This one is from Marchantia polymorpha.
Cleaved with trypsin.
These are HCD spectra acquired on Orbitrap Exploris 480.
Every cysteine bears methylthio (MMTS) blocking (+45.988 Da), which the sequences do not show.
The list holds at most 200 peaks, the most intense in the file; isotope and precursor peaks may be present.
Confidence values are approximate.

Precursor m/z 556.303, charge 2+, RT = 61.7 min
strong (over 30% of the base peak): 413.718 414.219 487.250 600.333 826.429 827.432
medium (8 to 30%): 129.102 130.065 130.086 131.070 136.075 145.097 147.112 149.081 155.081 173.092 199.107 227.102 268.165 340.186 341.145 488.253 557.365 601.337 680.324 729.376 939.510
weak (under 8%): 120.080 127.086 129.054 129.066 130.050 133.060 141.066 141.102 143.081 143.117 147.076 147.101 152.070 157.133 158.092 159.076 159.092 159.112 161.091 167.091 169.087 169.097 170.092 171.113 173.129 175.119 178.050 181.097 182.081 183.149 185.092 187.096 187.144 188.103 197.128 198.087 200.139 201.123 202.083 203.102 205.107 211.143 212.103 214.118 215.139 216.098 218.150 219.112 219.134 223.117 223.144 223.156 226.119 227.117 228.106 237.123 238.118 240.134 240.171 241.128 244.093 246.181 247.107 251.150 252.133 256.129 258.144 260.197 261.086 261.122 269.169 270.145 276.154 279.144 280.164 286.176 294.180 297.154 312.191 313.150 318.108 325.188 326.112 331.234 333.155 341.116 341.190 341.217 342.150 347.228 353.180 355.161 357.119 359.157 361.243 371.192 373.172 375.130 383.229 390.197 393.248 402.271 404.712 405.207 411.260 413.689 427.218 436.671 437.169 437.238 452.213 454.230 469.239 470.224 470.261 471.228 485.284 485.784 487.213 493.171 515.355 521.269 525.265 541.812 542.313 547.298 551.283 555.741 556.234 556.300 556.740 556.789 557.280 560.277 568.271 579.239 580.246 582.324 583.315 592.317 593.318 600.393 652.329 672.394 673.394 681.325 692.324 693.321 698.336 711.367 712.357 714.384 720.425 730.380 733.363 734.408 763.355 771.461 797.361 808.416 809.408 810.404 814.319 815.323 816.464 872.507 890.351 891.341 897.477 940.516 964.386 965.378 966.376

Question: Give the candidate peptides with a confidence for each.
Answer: {"ATLPELPNEK": "very high, 99%"}

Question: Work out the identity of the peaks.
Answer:
mz,ion
129.102,y1-H2O
130.086,y1-NH3
145.097,a2
147.112,y1
155.081,b2-H2O
173.092,b2
183.149,internal LP-CO
187.144,internal TL-CO
197.128,internal TL-H2O
199.107,internal PE-CO
211.143,internal LP
212.103,internal PN
215.139,internal TL
216.098,internal NE-CO
227.102,internal PE
228.106,internal PE isotope
244.093,internal NE
258.144,y2-H2O
268.165,b3-H2O
269.169,b3-H2O isotope
276.154,y2
286.176,b3
294.180,internal TLP-H2O
312.191,internal TLP
325.188,internal LPN
340.186,internal LPE
341.145,internal PNE
341.190,internal LPE isotope
342.150,internal PNE isotope
373.172,y3-NH3
383.229,b4
390.197,y3
404.712,y7-H2O^2+
405.207,y7-NH3^2+
413.718,y7^2+
414.219,y7^2+ isotope
437.238,internal PELP
454.230,internal ELPN
469.239,y4-H2O
470.224,y4-NH3
470.261,y8^2+
471.228,y4-NH3 isotope
487.250,y4
488.253,y4 isotope
547.298,precursor-H2O^2+
551.283,internal PELPN
556.300,precursor^2+
582.324,y5-H2O
600.333,y5
601.337,y5 isotope
680.324,internal PELPNE
681.325,internal PELPNE isotope
711.367,y6-H2O
729.376,y6
730.380,y6 isotope
808.416,y7-H2O
809.408,y7-NH3
826.429,y7
827.432,y7 isotope
939.510,y8
940.516,y8 isotope

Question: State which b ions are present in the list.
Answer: b2, b3 and b4.

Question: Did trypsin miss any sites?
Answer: Missed sites: 0.